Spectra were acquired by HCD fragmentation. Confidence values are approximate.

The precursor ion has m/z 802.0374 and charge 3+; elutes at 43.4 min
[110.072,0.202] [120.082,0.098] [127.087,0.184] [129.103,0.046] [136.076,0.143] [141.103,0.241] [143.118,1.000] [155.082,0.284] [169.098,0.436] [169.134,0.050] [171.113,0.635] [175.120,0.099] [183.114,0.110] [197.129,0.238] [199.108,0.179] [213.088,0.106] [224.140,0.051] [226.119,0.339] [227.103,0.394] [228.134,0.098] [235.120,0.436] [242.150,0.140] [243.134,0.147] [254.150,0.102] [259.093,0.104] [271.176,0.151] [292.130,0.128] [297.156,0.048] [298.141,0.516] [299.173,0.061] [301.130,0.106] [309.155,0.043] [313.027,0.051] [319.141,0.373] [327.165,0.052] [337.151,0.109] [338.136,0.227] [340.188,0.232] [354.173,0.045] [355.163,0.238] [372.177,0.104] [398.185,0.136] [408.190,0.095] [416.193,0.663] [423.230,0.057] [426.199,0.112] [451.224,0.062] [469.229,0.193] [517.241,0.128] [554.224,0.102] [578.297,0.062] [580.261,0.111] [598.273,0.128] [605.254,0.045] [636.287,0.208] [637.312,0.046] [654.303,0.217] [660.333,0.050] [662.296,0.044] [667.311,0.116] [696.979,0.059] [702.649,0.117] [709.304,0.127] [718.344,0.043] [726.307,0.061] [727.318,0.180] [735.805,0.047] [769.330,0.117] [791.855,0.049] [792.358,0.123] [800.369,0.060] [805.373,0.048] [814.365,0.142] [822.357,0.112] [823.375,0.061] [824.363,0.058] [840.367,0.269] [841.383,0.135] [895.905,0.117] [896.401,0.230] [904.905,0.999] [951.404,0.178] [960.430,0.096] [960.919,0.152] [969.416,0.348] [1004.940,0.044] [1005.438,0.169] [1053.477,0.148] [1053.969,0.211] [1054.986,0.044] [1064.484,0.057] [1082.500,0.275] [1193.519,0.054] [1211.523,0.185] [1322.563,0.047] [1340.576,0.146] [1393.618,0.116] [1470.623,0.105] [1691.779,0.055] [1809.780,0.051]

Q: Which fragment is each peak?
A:
110.072,immonium H
127.087,int GP-CO
136.076,immonium Y
141.103,int PA-CO
143.118,a2
155.082,int GP
169.098,int PA
171.113,b2
199.108,int TP
224.140,b3-H2O
226.119,int AGP
227.103,int EP
235.120,int PH
242.150,b3
243.134,int EL
259.093,int EE
271.176,a4
297.156,int AGPA
298.141,int PAE
299.173,b4
301.130,y2-H2O
319.141,y2
340.188,int PEL
355.163,int GPAE
372.177,int ELE
398.185,y3-H2O
416.193,y3
469.229,int EPEL
517.241,y4
578.297,b7-H2O
598.273,int PELEE
636.287,y5-H2O
654.303,y5
726.307,y12-H2O^2
727.318,int PELEEE
769.330,y6
791.855,y13^2
822.357,y7-H2O
840.367,y7
895.905,y15-H2O^2
896.401,y15-H2O^2 13C
904.905,y15^2
951.404,y8-H2O
960.430,y16-H2O^2
969.416,y8
1004.940,y17^2
1053.477,y18^2
1064.484,y9-H2O
1082.500,y9
1193.519,y10-H2O
1211.523,y10
1322.563,y11-H2O
1340.576,y11

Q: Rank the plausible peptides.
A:
1) GLAGPAEPELEEELEADHTPHY [99%]

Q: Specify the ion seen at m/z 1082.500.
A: You are looking at y9 at m/z 1082.500, which corresponds to the last 9 residues (LEADHTPHY), charge 1+.

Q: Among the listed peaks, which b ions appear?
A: b2, b3 and b4.

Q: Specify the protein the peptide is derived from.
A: Tumor necrosis factor receptor superfamily member 8 (TNFRSF8, P28908), residues 539 to 560.